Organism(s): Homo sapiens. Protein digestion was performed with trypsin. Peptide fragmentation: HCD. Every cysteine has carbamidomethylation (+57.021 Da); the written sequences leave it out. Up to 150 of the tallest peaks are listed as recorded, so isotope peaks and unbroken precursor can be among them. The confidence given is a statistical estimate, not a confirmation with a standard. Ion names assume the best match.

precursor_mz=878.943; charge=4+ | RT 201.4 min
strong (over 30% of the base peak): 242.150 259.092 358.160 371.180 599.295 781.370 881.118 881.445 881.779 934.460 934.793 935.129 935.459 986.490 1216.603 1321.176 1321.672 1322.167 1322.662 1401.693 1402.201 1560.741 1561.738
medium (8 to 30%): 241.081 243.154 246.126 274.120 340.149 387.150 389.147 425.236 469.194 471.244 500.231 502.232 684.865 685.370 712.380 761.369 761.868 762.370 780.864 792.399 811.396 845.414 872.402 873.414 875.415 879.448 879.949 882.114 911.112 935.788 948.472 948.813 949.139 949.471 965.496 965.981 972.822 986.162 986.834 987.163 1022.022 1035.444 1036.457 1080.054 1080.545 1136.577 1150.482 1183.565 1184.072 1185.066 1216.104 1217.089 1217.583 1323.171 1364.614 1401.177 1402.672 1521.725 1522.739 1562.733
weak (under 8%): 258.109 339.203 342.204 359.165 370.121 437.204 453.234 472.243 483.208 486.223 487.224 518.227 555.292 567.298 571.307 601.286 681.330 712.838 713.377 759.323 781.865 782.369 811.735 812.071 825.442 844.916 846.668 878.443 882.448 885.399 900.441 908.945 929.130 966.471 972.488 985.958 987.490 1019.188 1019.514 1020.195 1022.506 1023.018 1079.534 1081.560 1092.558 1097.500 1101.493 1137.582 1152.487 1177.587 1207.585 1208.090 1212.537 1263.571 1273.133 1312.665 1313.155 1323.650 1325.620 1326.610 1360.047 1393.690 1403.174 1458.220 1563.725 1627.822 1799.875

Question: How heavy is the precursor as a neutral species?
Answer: The expression (m/z − 1.00728) × 4 evaluates to 3511.743 Da.

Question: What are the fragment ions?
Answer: {"567.298": "y4", "681.330": "y5", "875.415": "y7", "1035.444": "y8", "518.227": "y8++", "1150.482": "y9", "1263.571": "y10", "1364.614": "y11", "1560.741": "y13", "780.864": "y13++", "844.916": "y14++", "908.945": "y15++", "965.496": "y16++", "1022.022": "y17++", "1079.534": "y18++", "1216.104": "y20++", "1321.176": "y22++", "881.118": "y22+++", "1401.177": "y23++", "934.460": "y23+++", "242.150": "b2", "500.231": "b4", "599.295": "b5", "712.380": "b6", "872.402": "b7", "1799.875": "y15-NH3", "900.441": "y15-NH3++", "1207.585": "y20-NH3++", "1312.665": "y22-NH3++", "483.208": "b4-NH3", "472.243": "a4", "571.307": "a5", "340.149": "internal EEV-H2O", "342.204": "internal EVI", "358.160": "internal EEV", "387.150": "internal QEE", "389.147": "internal CLD", "471.244": "internal EEVI", "502.232": "internal EVIC", "243.154": "b2 iso1", "359.165": "internal EEV iso1", "713.377": "b6 iso1", "781.370": "y13++ iso1", "781.865": "y13++ iso2", "782.369": "y13++ iso3", "845.414": "y14++ iso1", "881.445": "y22+++ iso1", "881.779": "y22+++ iso2", "882.114": "y22+++ iso3", "934.793": "y23+++ iso1", "935.129": "y23+++ iso2", "935.459": "y23+++ iso3", "1208.090": "y20-NH3++ iso1", "1216.603": "y20++ iso1", "1313.155": "y22-NH3++ iso1", "1321.672": "y22++ iso1", "1322.167": "y22++ iso2", "1322.662": "y22++ iso3", "1561.738": "y13 iso1", "1562.733": "y13 iso2", "1563.725": "y13 iso3"}

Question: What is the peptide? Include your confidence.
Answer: LQEEVICPICLDILQKPVTIDCGHNFCLK
Conf.: 0.99

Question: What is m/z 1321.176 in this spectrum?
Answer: m/z 1321.176 is y22++: the last 22 residues (PICLDILQKPVTIDCGHNFCLK), charge 2+.